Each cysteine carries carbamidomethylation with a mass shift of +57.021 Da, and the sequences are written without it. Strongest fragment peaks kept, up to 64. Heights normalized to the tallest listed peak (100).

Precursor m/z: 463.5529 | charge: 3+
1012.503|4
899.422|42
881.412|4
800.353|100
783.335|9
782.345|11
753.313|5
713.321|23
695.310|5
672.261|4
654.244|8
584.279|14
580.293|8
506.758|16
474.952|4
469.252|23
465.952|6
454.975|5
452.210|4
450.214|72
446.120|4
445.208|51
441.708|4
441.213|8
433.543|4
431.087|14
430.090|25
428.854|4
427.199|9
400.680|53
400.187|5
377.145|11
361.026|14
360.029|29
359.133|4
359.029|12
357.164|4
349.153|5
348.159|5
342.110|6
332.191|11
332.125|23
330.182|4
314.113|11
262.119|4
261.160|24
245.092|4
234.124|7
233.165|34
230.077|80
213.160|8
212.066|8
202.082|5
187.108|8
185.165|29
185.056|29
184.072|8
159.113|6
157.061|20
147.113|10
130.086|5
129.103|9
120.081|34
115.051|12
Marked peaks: 147.113 y1, 332.191 y3, 469.252 y4, 584.279 y5, 713.321 y6, 357.164 y6++, 800.353 y7, 400.680 y7++, 899.422 y8, 450.214 y8++, 1012.503 y9, 506.758 y9++, 580.293 y10++, 230.077 b2, 377.145 b3, 129.103 y1-H2O, 130.086 y1-NH3, 695.310 y6-H2O, 348.159 y6-H2O++, 782.345 y7-H2O, 881.412 y8-H2O, 441.213 y8-H2O++, 212.066 b2-H2O, 359.133 b3-H2O, 202.082 a2, 349.153 a3, 159.113 int VS-CO, 185.165 int LV-CO, 187.108 int VS, 213.160 int LV, 233.165 int FL-CO, 261.160 int FL, 120.081 F immonium
Putative IDs:
  NN[Deamidated]FLVSEDHGQK (0.70)
  N[Deamidated]NFLVSEDHGQK (0.30)
The peaks do not settle the modification site.
Protein match: Kelch repeat and BTB domain-containing protein 3 (KBTBD3, Q8NAB2)

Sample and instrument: Sample: Homo sapiens. Peptides were produced with trypsin as the protease. For these spectra the fragmentation method was HCD.